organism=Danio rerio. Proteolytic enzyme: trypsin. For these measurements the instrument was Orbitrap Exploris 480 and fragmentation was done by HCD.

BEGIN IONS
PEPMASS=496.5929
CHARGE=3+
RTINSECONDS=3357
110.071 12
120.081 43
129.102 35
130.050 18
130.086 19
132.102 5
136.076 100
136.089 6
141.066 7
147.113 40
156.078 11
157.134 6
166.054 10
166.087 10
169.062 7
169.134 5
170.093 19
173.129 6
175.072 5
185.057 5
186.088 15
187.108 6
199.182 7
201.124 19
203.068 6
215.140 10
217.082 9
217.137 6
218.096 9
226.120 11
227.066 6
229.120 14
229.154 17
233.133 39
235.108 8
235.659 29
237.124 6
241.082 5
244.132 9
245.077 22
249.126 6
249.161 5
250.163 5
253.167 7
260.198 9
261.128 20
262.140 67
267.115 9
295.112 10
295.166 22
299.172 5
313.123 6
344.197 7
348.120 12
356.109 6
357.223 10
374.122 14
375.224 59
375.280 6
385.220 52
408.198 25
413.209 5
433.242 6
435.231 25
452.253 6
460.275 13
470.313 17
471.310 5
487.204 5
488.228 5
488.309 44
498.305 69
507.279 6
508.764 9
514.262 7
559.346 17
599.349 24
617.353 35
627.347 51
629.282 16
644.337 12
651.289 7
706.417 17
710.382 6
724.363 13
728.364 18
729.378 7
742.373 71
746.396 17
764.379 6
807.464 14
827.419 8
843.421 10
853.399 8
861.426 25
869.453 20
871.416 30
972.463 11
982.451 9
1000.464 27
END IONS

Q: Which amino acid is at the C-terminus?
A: Lysine (K).

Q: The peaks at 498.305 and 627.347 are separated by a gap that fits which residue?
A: The residue mass of glutamate (E) is 129.043, which matches the gap of 129.042.

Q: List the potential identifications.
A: LRDIEDEEILDK
Confidence in the match: very high, 99%
Competing matches: none

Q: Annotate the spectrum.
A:
ion	m/z
y1-18	129.102
y1-17	130.086
y1	147.113
internal DI-28	201.124
internal ED-28	217.082
internal ED-18	227.066
internal DI	229.120
y2-18	244.132
internal ED	245.077
b2-17	253.167
y2	262.140
internal EDE-18	356.109
a3	357.223
internal EDE	374.122
y3	375.224
b3	385.220
a4	470.313
internal IEDE	487.204
y4	488.309
b4	498.305
internal RDIE	514.262
a5	599.349
y5	617.353
b5	627.347
b6-18	724.363
b6	742.373
y6	746.396
a7	843.421
b7-18	853.399
y7	861.426
b7	871.416
y8-18	972.463
b8-18	982.451
b8	1000.464

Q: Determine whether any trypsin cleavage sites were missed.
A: 1 missed, following R2.